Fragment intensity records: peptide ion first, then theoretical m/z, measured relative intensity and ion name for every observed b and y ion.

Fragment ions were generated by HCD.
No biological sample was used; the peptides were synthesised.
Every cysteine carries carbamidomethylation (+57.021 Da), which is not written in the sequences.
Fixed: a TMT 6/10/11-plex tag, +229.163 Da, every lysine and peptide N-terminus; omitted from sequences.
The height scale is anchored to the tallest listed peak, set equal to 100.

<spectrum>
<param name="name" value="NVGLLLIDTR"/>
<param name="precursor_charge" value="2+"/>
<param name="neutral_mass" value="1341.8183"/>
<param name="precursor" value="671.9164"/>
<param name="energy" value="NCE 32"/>
<moz>175.119 276.167 344.213 391.194 443.282 500.303 613.387 617.362 726.471 730.446 839.555 900.551 952.639 999.620 1067.666</moz>
<intensity>5 100 9 1 7 3 8 1 12 1 9 4 4 2 32</intensity>
<ann>"y1" "y2" "b1" "y3" "b2" "b3" "b4" "y5" "b5" "y6" "b6" "y8" "b7" "y9" "b8"</ann>
</spectrum>

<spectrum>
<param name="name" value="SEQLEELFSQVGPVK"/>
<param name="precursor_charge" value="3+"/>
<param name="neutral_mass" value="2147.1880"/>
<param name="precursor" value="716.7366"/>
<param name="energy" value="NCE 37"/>
<moz>286.702 315.213 317.202 376.276 446.245 472.292 475.344 572.397 574.303 629.418 687.387 728.487 816.430 856.545 943.577 945.473 1058.557 1090.646 1205.625 1292.657 1420.716</moz>
<intensity>10 2 1 38 3 3 8 45 18 100 24 21 26 3 6 85 43 1 9 3 2</intensity>
<ann>"y3^2" "y4^2" "b1" "y1" "b2" "y7^2" "y2" "y3" "b3" "y4" "b4" "y5" "b5" "y6" "y7" "b6" "b7" "y8" "b8" "b9" "b10"</ann>
</spectrum>

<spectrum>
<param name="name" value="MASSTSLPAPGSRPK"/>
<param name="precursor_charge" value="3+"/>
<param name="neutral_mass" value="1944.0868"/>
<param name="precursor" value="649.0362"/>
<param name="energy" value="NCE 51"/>
<moz>358.734 361.211 376.276 432.248 435.772 471.290 473.328 519.280 519.817 606.312 629.430 707.360 773.483 794.392 870.536 907.476 941.573 1038.626 1151.710 1238.742</moz>
<intensity>1 60 23 52 5 2 100 50 3 41 2 32 2 29 15 5 4 20 2 2</intensity>
<ann>"y4^2" "b1" "y1" "b2" "y6^2" "y7^2" "y2" "b3" "y8^2" "b4" "y3" "b5" "y5" "b6" "y6" "b7" "y7" "y8" "y9" "y10"</ann>
</spectrum>

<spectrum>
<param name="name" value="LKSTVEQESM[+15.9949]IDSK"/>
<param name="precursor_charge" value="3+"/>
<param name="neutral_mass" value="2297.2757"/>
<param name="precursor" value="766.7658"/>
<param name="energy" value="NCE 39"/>
<moz>343.254 350.760 376.276 394.276 444.800 463.308 494.334 558.855 578.335 622.884 687.406 691.419 700.512 730.922 787.544 888.592 987.660 1116.703</moz>
<intensity>13 8 30 6 40 100 22 51 57 44 41 27 6 25 4 8 6 8</intensity>
<ann>"b1" "b2^2" "y1" "b3^2" "b4^2" "y2" "b5^2" "b6^2" "y3" "b7^2" "b8^2" "y4" "b2" "b9^2" "b3" "b4" "b5" "b6"</ann>
</spectrum>

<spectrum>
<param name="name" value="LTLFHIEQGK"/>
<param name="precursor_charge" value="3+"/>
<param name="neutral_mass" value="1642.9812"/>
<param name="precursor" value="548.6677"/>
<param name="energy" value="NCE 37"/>
<moz>343.254 376.276 421.260 433.297 444.302 470.774 477.802 542.324 557.386 561.356 606.353 690.398 704.454 803.482 841.513 940.541</moz>
<intensity>4 6 41 30 9 4 5 8 37 30 2 57 100 20 12 2</intensity>
<ann>"b1" "y1" "b5^2" "y2" "b2" "y6^2" "b6^2" "b7^2" "b3" "y3" "b8^2" "y4" "b4" "y5" "b5" "y6"</ann>
</spectrum>

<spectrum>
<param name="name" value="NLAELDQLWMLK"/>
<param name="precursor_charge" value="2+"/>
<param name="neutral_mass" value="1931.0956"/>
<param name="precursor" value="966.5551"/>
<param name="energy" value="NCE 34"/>
<moz>344.213 376.276 457.297 489.360 528.334 620.400 657.377 770.461 806.480 885.488 919.564 1013.547 1047.622 1126.631 1162.649 1275.733 1312.710 1404.776 1443.750 1475.813 1556.834 1588.897</moz>
<intensity>71 100 65 62 54 63 79 32 63 92 24 49 48 55 26 22 22 15 15 17 9 8</intensity>
<ann>"b1" "y1" "b2" "y2" "b3" "y3" "b4" "b5" "y4" "b6" "y5" "b7" "y6" "b8" "y7" "y8" "b9" "y9" "b10" "y10" "b11" "y11"</ann>
</spectrum>

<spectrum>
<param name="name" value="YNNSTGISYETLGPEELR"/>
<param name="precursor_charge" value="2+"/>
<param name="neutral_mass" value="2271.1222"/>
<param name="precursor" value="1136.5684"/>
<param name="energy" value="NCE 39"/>
<moz>175.119 288.203 393.234 417.246 507.276 621.319 643.341 700.362 708.351 809.399 813.446 866.421 914.494 979.505 1043.537 1066.537 1206.600 1229.600 1293.632 1358.643 1406.716 1459.690 1463.738 1564.785 1572.774</moz>
<intensity>77 100 68 39 59 59 32 68 41 37 26 75 73 50 13 34 13 8 44 26 12 16 26 19 7</intensity>
<ann>"y1" "y2" "b1" "y3" "b2" "b3" "y5" "y6" "b4" "b5" "y7" "b6" "y8" "b7" "y9" "b8" "y10" "b9" "y11" "b10" "y12" "b11" "y13" "y14" "b12"</ann>
</spectrum>

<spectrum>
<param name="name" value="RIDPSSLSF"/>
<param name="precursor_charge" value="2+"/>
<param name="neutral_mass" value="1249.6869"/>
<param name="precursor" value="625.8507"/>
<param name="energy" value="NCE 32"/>
<moz>166.086 253.118 386.271 399.737 443.253 499.795 543.311 614.382 637.319 798.467 885.499 998.583 1085.615</moz>
<intensity>23 31 6 5 19 26 47 100 30 4 17 14 7</intensity>
<ann>"y1" "y2" "b1" "b5^2" "b6^2" "b7^2" "b8^2" "b3" "y6" "b5" "b6" "b7" "b8"</ann>
</spectrum>

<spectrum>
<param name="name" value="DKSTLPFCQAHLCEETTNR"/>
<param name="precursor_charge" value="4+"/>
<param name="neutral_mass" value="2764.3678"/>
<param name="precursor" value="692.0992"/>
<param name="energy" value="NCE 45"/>
<moz>175.119 246.132 289.162 345.197 351.731 390.210 395.247 445.771 491.257 502.313 550.839 580.262 581.980 620.300 624.374 702.455 704.389 749.342 768.418 789.487 803.937 826.412 890.535 909.373 1003.619 1022.457 1159.516 1230.553 1247.740 1358.612</moz>
<intensity>23 2 4 10 3 5 6 52 14 100 19 3 2 12 30 3 12 9 11 4 4 1 12 33 15 26 10 5 2 1</intensity>
<ann>"y1" "y4^2" "y2" "b1" "b2^2" "y3" "b3^2" "b4^2" "y4" "b5^2" "b6^2" "y9^2" "b11^3" "y5" "b7^2" "b2" "b8^2" "y6" "b9^2" "b3" "b10^2" "b17^3" "b4" "y7" "b5" "y8" "y9" "y10" "b7" "y11"</ann>
</spectrum>